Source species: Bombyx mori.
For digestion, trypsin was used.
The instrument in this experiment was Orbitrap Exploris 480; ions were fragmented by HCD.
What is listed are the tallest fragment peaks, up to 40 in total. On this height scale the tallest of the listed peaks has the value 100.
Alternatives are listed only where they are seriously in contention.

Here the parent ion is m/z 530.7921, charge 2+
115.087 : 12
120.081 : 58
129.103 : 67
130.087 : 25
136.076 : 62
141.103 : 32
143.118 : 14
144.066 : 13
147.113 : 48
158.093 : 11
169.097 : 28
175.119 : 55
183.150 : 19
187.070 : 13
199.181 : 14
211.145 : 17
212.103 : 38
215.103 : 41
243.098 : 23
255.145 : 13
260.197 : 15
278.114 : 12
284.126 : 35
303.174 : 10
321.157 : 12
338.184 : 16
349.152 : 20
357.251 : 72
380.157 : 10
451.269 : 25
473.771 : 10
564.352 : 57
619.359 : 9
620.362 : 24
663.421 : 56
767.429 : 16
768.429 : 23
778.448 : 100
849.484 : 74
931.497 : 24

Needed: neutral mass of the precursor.
1059.570 Da, found by subtracting 1.00728 from the m/z and multiplying the difference by 2.

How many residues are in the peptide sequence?
Peptide length = 10 residues.

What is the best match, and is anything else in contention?
GGPADVILYR - confident, 99%

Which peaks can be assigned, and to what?
778.448 y6, 849.484 y7, 136.076 immonium Y, 564.352 y4, 663.421 y5, 175.119 y1, 215.103 internal DV, 212.103 b3, 284.126 internal PAD, 141.103 internal PA-28, 169.097 internal PA, 451.269 y3, 338.184 y2, 187.070 internal AD, 321.157 y2-17, 158.093 y1-17, 380.157 b5-18, 473.771 y8^2

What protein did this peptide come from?
Uncharacterized protein (101744608, A0A8R1WJX9), residues 95 to 104.

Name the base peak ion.
m/z 778.448 = y6; the last 6 residues (DVILYR), charge 1+.

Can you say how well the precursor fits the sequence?
By calculation the m/z is 530.7929, which means an error of -1.6 ppm.

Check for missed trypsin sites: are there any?
Zero.